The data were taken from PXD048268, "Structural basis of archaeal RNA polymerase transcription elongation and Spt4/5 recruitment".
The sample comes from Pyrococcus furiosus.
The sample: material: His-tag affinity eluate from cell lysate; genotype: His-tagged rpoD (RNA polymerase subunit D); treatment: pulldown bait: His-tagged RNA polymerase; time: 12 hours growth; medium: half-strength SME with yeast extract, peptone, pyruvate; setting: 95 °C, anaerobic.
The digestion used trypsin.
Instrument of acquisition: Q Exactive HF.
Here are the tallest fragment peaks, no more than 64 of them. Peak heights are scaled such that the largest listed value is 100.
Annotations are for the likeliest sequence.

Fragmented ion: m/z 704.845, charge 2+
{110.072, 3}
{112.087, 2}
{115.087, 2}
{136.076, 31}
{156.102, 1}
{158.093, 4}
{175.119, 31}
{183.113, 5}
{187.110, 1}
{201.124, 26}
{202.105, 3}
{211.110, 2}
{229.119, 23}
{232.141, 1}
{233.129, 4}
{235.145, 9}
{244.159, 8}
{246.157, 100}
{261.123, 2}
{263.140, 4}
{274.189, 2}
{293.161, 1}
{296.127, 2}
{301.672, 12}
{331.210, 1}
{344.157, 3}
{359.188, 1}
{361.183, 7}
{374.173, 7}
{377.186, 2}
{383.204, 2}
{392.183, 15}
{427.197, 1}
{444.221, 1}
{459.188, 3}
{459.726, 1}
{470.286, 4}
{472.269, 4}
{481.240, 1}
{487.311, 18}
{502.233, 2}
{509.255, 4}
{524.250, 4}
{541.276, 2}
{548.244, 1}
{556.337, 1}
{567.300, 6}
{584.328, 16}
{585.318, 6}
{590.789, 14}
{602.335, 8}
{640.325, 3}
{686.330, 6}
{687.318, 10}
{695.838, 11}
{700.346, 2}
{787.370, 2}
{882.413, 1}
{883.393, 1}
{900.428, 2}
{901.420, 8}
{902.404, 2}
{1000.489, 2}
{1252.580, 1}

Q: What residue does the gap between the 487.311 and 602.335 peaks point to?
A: It works out to 115.024, which fits aspartate (D) (residue mass 115.027).

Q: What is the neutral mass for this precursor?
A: 1407.675 Da. Working: subtract the proton mass 1.00728 from the m/z, then multiply by 2.

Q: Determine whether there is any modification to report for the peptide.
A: No, none to report.

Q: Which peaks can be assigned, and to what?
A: 112.087 Imm-R-NH3, 136.076 Imm-Y, 158.093 y1-NH3, 175.119 y1, 201.124 a2, 211.110 b2-H2O, 229.119 b2, 235.145 int(VY-CO), 263.140 int(VY), 274.189 y2, 359.188 y6 2+, 374.173 b3-H2O, 377.186 int(YVN), 392.183 b3, 459.726 y8 2+, 470.286 y4-NH3, 487.311 y4, 509.255 y9 2+, 584.328 y5-H2O, 585.318 y5-NH3, 590.789 y10 2+, 602.335 y5, 640.325 y11 2+, 695.838 p-H2O 2+, 700.346 y6-NH3, 787.370 y7-NH3, 900.428 y8-H2O, 901.420 y8-NH3, 1000.489 y9-NH3

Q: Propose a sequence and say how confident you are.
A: EVYVNSDDGRVR [99%]